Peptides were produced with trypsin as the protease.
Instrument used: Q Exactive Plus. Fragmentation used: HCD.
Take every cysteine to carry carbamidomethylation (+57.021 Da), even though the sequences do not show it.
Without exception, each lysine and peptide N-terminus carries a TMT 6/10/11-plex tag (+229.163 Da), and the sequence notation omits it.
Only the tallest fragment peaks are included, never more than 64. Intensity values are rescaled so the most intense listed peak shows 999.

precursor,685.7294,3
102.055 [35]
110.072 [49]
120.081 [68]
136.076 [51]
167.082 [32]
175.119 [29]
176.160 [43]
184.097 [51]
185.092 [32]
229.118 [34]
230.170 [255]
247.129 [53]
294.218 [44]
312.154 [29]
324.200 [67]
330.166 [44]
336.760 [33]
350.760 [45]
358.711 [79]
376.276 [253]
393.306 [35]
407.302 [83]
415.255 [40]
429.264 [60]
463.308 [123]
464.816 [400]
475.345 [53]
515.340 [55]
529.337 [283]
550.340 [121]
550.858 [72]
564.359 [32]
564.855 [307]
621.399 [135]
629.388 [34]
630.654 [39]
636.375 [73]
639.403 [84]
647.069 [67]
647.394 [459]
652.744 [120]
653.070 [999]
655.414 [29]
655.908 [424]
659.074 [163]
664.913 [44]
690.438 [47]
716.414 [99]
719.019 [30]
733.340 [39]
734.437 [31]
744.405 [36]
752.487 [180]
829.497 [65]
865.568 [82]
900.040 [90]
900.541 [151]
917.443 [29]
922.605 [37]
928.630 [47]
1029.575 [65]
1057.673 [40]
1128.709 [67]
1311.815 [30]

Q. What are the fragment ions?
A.
mz,ion
102.06,immonium E
167.08,internal PS-H2O
185.09,internal PS
229.12,internal LD
230.17,whole tag
294.22,b1++
324.20,y4++
350.76,b2++
358.71,y5-H3PO4++
376.28,y1
407.30,b3++
415.26,y6-H3PO4++
463.31,y2
464.82,b4++
529.34,b5++
550.34,y3
564.86,b6++
621.40,b7++
629.39,y4-H2O
647.39,y4
653.07,precursor-H3PO4+++
655.91,b8-H3PO4++
716.41,y5-H3PO4
829.50,y6-H3PO4
900.54,y7-H3PO4
928.63,b4
1029.58,y8-H3PO4
1057.67,b5
1128.71,b6

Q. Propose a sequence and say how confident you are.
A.
* KLLDEALS[+79.9663]PSSK, firm, 99%